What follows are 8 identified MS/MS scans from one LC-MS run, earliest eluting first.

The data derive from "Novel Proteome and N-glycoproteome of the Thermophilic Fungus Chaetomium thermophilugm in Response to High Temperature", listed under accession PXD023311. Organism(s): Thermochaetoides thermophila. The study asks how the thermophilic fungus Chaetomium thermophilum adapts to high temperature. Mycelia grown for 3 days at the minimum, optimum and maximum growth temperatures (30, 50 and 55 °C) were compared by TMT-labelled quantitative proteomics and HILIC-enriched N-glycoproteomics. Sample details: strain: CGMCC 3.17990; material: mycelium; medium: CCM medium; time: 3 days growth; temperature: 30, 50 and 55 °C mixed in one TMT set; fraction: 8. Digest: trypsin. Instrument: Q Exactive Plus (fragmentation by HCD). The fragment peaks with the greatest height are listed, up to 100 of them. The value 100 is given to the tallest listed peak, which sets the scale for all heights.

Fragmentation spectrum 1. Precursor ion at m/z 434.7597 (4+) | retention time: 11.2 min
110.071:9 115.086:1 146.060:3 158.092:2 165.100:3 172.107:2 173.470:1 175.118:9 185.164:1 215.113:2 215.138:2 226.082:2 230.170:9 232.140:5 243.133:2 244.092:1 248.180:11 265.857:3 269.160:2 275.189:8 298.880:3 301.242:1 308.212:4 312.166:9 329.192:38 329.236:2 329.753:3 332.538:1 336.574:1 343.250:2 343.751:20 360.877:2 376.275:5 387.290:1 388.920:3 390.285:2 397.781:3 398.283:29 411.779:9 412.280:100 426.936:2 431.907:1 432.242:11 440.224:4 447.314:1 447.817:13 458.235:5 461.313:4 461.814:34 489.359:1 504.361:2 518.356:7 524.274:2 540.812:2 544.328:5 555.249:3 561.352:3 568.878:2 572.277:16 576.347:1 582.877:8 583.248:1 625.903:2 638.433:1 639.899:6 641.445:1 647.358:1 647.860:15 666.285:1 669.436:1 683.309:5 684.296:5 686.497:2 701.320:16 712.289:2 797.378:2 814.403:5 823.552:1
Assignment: (tmt)-VK(tmt)HVLENEPGR 99%
Mods: a TMT 6/10/11-plex tag on the N-terminus and a TMT 6/10/11-plex tag on K2
Monoisotopic mass: 1735.0146 Da
Mass error: -2.8 ppm
Bond coverage: 10 of 10
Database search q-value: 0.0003
Precursor neutral mass: 1735.010 Da
What each peak is:
110.071 imm. H
158.092 y1-17
165.100 y3^2
175.118 y1
215.113 y2-17
215.138 internal LE-28
226.082 internal EN-18
230.170 cleaved tag
232.140 y2
243.133 internal LE
244.092 internal EN
275.189 b3^3
301.242 a1
308.212 b4^3
312.166 y3-17
329.192 y3
329.236 b1
343.751 b2^2
388.920 b6^3
412.280 b3^2
426.936 b7^3
440.224 y4-18
458.235 y4
461.814 b4^2
518.356 b5^2
555.249 y5-17
572.277 y5
582.877 b6^2
639.899 b7^2
683.309 y6-18
684.296 y6-17
686.497 b2
701.320 y6
797.378 y7-17
814.403 y7
823.552 b3

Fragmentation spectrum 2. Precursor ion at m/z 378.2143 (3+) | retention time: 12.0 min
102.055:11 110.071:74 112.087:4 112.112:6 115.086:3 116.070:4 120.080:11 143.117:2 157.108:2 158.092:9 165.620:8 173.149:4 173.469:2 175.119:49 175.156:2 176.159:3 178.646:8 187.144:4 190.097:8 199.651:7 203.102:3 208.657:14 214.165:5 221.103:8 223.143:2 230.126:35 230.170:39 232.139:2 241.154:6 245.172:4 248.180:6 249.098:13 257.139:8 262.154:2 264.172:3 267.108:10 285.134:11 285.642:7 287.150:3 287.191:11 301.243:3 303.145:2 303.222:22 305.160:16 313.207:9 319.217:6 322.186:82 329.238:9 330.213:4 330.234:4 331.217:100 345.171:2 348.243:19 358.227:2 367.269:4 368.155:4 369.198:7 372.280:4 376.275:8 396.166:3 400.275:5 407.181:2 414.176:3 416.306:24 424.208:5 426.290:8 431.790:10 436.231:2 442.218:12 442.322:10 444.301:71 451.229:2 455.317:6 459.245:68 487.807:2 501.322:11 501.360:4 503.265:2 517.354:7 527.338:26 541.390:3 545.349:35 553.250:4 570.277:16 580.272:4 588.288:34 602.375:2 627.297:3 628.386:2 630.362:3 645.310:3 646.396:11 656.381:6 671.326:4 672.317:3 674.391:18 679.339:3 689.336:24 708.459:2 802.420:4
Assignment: (tmt)-TITEHFR 99%
Mods: a TMT 6/10/11-plex tag on the N-terminus
Monoisotopic mass: 1131.6239 Da
Mass error: -2.5 ppm
Bond coverage: 6 of 6
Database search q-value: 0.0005
Precursor neutral mass: 1131.621 Da
What each peak is:
102.055 imm. E
110.071 imm. H
112.087 imm. R-17
120.080 imm. F
157.108 y1-18
158.092 y1-17
175.119 y1
230.126 y3^2
230.170 cleaved tag
249.098 internal EH-18
257.139 internal HF-28
267.108 internal EH
285.134 internal HF
285.642 y4-18^2
303.222 a1
305.160 y2-17
322.186 y2
331.217 b1
345.171 y5^2
368.155 internal TEH
396.166 internal EHF-18
414.176 internal EHF
416.306 a2
426.290 b2-18
442.218 y3-17
444.301 b2
459.245 y3
517.354 a3
527.338 b3-18
545.349 b3
570.277 y4-18
588.288 y4
646.396 a4
656.381 b4-18
671.326 y5-18
674.391 b4
689.336 y5
802.420 y6

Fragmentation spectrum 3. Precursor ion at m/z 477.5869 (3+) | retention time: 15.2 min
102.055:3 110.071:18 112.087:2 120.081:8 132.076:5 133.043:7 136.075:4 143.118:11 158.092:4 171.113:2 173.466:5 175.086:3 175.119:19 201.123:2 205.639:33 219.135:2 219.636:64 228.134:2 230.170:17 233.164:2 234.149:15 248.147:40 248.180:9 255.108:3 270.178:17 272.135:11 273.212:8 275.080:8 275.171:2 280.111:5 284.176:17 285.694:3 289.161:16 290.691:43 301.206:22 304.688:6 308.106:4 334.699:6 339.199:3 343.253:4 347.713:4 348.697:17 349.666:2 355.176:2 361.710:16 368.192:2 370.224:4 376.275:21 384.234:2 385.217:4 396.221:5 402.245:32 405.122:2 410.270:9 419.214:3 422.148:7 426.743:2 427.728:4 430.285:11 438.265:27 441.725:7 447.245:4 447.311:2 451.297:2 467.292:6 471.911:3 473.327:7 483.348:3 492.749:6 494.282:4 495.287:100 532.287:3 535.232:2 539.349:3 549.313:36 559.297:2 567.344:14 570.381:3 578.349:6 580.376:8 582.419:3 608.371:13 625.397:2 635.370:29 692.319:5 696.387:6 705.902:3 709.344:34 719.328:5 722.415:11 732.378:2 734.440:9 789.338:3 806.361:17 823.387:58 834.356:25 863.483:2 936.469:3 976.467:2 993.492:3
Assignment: (tmt)-AHGINC(cam)FINR 99%
Mods: a TMT 6/10/11-plex tag on the N-terminus and carbamidomethylation on C6
Monoisotopic mass: 1429.7451 Da
Mass error: -4.4 ppm
Bond coverage: 9 of 9
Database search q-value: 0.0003
Precursor neutral mass: 1429.739 Da
What each peak is:
110.071 imm. H
112.087 imm. R-17
120.081 imm. F
133.043 imm. C(cam)
143.118 internal GI-28
158.092 y1-17
171.113 internal GI
175.119 y1
219.636 b2^2
228.134 internal IN
230.170 cleaved tag
248.147 b3^2
272.135 y2-17
273.212 a1
275.080 internal NC(cam)
280.111 internal C(cam)F-28
289.161 y2
301.206 b1
304.688 b4^2
308.106 internal C(cam)F
355.176 y5^2
361.710 b5^2
384.234 y3-18
385.217 y3-17
402.245 y3
410.270 a2
422.148 internal NC(cam)F
438.265 b2
441.725 b6^2
467.292 a3
471.911 precursor-17^3
495.287 b3
532.287 y4-17
535.232 internal INC(cam)F
549.313 y4
580.376 a4
608.371 b4
692.319 y5-17
709.344 y5
722.415 b5
806.361 y6-17
823.387 y6
936.469 y7
976.467 y8-17
993.492 y8

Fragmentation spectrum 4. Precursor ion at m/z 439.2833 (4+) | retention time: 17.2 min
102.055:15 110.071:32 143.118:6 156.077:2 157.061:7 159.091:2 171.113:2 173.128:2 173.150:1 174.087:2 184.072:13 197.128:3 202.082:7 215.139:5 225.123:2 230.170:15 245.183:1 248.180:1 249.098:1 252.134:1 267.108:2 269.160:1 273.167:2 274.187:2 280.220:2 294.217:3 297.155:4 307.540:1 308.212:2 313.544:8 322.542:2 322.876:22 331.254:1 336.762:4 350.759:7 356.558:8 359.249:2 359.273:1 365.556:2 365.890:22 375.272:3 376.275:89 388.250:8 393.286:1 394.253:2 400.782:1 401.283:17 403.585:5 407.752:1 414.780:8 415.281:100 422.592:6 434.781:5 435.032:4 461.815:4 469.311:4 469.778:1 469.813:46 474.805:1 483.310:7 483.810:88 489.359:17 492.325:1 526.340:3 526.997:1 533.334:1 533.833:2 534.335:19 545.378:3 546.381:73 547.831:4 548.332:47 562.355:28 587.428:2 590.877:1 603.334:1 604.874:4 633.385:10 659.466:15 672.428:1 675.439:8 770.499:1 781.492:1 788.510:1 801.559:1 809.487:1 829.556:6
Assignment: (tmt)-K(tmt)LEHELGIK(tmt) 99%
Mods: a TMT 6/10/11-plex tag on the N-terminus, a TMT 6/10/11-plex tag on K1 and a TMT 6/10/11-plex tag on K9
Monoisotopic mass: 1753.1070 Da
Mass error: -1.7 ppm
Bond coverage: 8 of 8
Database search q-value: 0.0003
Precursor neutral mass: 1753.104 Da
What each peak is:
102.055 imm. E
110.071 imm. H
143.118 internal LG-28
171.113 internal LG
230.170 cleaved tag
245.183 y2^2
249.098 internal EH-18
267.108 internal EH
294.217 b1^2
322.876 b4^3
350.759 b2^2
359.249 y1-17
365.890 b5^3
376.275 y1
403.585 b6^3
415.281 b3^2
422.592 b7^3
434.781 precursor-18^4
435.032 precursor-17^4
474.805 b4-18^2
483.810 b4^2
489.359 y2
546.381 y3
548.332 b5^2
587.428 b1
604.874 b6^2
633.385 b7^2
659.466 y4
770.499 y5-18
788.510 y5
801.559 a3
829.556 b3

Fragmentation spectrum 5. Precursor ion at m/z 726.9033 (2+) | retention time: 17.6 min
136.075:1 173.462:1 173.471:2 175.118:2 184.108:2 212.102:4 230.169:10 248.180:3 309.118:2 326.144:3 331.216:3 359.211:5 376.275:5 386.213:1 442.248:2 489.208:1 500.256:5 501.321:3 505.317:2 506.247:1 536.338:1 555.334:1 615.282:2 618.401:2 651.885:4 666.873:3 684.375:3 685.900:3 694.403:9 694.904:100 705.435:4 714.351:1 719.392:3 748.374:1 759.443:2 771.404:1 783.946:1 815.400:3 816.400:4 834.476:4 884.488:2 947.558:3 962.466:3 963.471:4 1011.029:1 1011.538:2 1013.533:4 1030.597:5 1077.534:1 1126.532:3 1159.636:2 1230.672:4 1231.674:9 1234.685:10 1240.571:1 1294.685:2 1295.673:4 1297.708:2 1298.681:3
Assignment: (tmt)-EM(ox)IESLEK(tmt) 90%
Mods: a TMT 6/10/11-plex tag on the N-terminus, oxidation on M2 and a TMT 6/10/11-plex tag on K8
Monoisotopic mass: 1451.7947 Da
Mass error: -1.8 ppm
Bond coverage: 7 of 7
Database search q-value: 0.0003
Precursor neutral mass: 1451.792 Da
What each peak is:
230.169 cleaved tag
331.216 a1
359.211 b1
376.275 y1
442.248 b2-64
505.317 y2
506.247 b2
555.334 b3-64
618.401 y3
684.375 b4-64
694.904 precursor-64^2
705.435 y4
748.374 b4
771.404 b5-64
834.476 y5
884.488 b6-64
947.558 y6
1013.533 b7-64
1030.597 y7-64
1077.534 b7

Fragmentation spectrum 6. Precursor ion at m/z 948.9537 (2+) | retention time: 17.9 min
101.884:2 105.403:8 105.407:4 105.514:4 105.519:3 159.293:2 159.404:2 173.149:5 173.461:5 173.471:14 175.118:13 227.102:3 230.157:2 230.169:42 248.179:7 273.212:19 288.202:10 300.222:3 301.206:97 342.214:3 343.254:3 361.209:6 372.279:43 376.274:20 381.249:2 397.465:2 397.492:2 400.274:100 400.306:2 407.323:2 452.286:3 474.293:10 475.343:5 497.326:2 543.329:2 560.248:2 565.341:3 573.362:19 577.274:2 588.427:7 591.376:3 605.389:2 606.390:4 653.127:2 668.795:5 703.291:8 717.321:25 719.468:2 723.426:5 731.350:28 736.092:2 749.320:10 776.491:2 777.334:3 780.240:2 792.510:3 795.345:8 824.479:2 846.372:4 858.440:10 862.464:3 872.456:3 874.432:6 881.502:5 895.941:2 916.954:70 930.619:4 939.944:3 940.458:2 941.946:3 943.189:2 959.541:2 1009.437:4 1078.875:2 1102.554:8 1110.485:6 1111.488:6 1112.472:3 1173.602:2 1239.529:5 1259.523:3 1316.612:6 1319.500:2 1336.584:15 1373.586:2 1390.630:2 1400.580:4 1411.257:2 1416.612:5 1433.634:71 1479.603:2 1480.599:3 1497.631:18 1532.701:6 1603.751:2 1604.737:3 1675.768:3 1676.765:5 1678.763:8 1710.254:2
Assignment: (tmt)-AVPPETYDAM(ox)C(cam)ELR 99%
Mods: a TMT 6/10/11-plex tag on the N-terminus, oxidation on M10 and carbamidomethylation on C11
Monoisotopic mass: 1895.8960 Da
Mass error: -1.7 ppm
Bond coverage: 9 of 13
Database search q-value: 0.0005
Precursor neutral mass: 1895.893 Da
What each peak is:
175.118 y1
230.169 cleaved tag
273.212 a1
288.202 y2
301.206 b1
372.279 a2
400.274 b2
497.326 b3
560.248 y4-17
577.274 y4
703.291 internal PPETYD
717.321 y12-64^2
723.426 b5
731.350 y6-64
749.320 y12^2
777.334 y6-18
795.345 y6
846.372 y7-64
916.954 precursor-64^2
939.944 precursor-18^2
1009.437 y8-64
1102.554 b8
1110.485 y9-64
1111.488 y9-64 13C
1173.602 b9
1239.529 y10-64
1336.584 y11-64
1400.580 y11
1433.634 y12-64
1480.599 y12-17
1497.631 y12
1532.701 y13-64

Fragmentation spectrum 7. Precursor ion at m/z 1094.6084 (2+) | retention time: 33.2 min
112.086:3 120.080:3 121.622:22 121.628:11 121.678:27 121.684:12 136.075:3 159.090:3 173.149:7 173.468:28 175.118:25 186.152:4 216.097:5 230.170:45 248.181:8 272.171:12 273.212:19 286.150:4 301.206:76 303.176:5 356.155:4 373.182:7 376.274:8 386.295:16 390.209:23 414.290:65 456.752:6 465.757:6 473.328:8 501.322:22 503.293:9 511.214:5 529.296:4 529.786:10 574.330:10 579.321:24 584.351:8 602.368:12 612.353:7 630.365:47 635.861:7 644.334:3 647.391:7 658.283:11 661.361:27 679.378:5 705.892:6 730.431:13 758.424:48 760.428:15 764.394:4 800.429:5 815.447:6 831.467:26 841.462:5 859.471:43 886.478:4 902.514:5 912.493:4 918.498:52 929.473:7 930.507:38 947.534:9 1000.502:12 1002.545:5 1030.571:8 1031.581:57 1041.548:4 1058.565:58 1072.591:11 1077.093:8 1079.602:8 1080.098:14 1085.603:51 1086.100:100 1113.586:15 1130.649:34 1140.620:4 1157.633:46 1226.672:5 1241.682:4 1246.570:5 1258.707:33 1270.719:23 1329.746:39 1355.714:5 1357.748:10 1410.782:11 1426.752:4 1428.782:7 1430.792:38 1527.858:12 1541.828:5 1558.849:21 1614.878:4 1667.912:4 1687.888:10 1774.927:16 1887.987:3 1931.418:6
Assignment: (tmt)-AISEQTAQVLSAVSAISQR 99%
Mods: a TMT 6/10/11-plex tag on the N-terminus
Monoisotopic mass: 2187.2062 Da
Mass error: -1.8 ppm
Bond coverage: 18 of 18
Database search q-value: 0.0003
Precursor neutral mass: 2187.202 Da
What each peak is:
112.086 imm. R-17
175.118 y1
216.097 internal SQ
230.170 cleaved tag
273.212 a1
286.150 y2-17
301.206 b1
303.176 y2
373.182 y3-17
386.295 a2
390.209 y3
414.290 b2
473.328 a3
501.322 b3
503.293 y4
574.330 y5
602.368 a4
612.353 b4-18
630.365 b4
644.334 y6-17
661.361 y6
730.431 a5
758.424 b5
760.428 y7
831.467 y8
841.462 b6-18
859.471 b6
902.514 a7
912.493 b7-18
918.498 y9
930.507 b7
1030.571 a8
1031.581 y10
1041.548 b8-17
1058.565 b8
1085.603 precursor-18^2
1086.100 precursor-17^2
1130.649 y11
1157.633 b9
1241.682 y12-17
1258.707 y12
1270.719 b10
1329.746 y13
1357.748 b11
1410.782 b12-18
1428.782 b12
1430.792 y14
1527.858 b13
1541.828 y15-17
1558.849 y15
1614.878 b14
1667.912 b15-18
1687.888 y16
1774.927 y17

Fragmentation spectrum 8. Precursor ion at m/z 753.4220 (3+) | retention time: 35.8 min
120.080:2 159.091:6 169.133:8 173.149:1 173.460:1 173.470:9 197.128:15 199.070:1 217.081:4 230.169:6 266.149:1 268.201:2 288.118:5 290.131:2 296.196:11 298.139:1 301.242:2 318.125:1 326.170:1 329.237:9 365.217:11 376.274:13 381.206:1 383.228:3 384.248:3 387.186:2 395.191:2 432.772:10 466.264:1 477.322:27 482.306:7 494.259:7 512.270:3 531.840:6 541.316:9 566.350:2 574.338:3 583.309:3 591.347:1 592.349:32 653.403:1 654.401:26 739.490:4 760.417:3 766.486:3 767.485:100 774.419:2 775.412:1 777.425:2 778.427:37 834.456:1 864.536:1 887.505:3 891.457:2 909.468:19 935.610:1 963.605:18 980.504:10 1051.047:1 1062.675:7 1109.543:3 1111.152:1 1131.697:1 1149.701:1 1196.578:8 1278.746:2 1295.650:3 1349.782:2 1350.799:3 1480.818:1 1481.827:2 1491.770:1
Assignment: (tmt)-VPDLIPVVSEAMWDTK(tmt) 99%
Mods: a TMT 6/10/11-plex tag on the N-terminus and a TMT 6/10/11-plex tag on K16
Monoisotopic mass: 2257.2434 Da
Mass error: +0.3 ppm
Bond coverage: 14 of 15
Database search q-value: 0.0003
Precursor neutral mass: 2257.244 Da
What each peak is:
159.091 imm. W
169.133 internal PV-28
197.128 internal PV
199.070 internal SE-18
217.081 internal SE
230.169 cleaved tag
288.118 internal SEA
290.131 internal MW-28
296.196 internal PVV
301.242 a1
318.125 internal MW
326.170 internal PDL
329.237 b1
376.274 y1
381.206 y4-17^2
383.228 internal PVVS
387.186 internal VSEA
477.322 y2
512.270 internal PVVSE
541.316 b3
574.338 y3-18
583.309 internal PVVSEA
592.349 y3
654.401 b4
739.490 a5
760.417 y4-18
767.485 b5
778.427 y4
864.536 b6
891.457 y5-18
909.468 y5
935.610 a7
963.605 b7
980.504 y6
1062.675 b8
1109.543 y7
1131.697 b9-18
1149.701 b9
1196.578 y8
1278.746 b10
1295.650 y9
1349.782 b11
1480.818 b12
1481.827 b12 13C
1491.770 y11